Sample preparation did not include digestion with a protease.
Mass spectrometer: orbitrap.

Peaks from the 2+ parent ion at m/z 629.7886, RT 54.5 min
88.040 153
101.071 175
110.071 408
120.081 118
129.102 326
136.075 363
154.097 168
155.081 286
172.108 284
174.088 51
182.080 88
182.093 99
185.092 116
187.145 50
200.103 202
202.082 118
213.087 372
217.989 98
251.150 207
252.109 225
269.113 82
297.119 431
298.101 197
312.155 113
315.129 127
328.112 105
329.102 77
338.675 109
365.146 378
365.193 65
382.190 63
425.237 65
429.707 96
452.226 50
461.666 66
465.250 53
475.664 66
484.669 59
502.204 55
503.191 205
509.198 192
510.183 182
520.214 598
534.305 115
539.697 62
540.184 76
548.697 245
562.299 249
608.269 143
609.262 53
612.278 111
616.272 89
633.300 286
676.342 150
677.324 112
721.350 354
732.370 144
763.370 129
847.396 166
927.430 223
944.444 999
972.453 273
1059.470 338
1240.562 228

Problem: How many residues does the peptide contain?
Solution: It contains 11 residues.

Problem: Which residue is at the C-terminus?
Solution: Y, that is, tyrosine.

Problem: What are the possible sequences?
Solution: QADPDVLHNSY, 0.99

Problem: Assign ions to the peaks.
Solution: 944.444 (y8+), 520.214 (y4+), 297.119 (b3-H2O+), 110.071 (imm H), 365.146 (y3-H2O+), 213.087 (int. DP), 136.075 (imm Y), 721.350 (b7-H2O+), 1059.470 (y9+), 633.300 (y5+), 172.108 (a2+), 972.453 (b9-H2O+), 562.299 (int. PDVLH), 252.109 (int. HN), 927.430 (y8-NH3+), 251.150 (int. LH), 503.191 (y4-NH3+), 200.103 (b2+), 298.101 (b3-NH3+), 509.198 (b5-H2O+), 510.183 (b5-NH3+), 101.071 (a1+), 847.396 (y7+), 88.040 (imm D), 676.342 (int. PDVLHN), 732.370 (y6+), 608.269 (b6-H2O+), 315.129 (b3+), 202.082 (int. NS), 185.092 (int. DP-CO), 312.155 (int. PDV), 328.112 (int. DPD), 182.093 (b2-H2O+), 429.707 (b8-H2O++), 616.272 (y5-NH3+), 182.080 (y1+), 269.113 (y2+), 425.237 (int. PDVL), 365.193 (int. LHN), 502.204 (y4-H2O+), 174.088 (int. NS-CO), 452.226 (int. LHNS)

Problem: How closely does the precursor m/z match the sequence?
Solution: The calculated m/z is 629.7886, so the error is +0.1 ppm.

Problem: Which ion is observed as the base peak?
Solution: You are looking at y8+ at m/z 944.444, which corresponds to the last 8 residues (PDVLHNSY), charge 1+.

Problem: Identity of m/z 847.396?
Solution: The signal at m/z 847.396 is annotated y7+: the last 7 residues (DVLHNSY), charge 1+.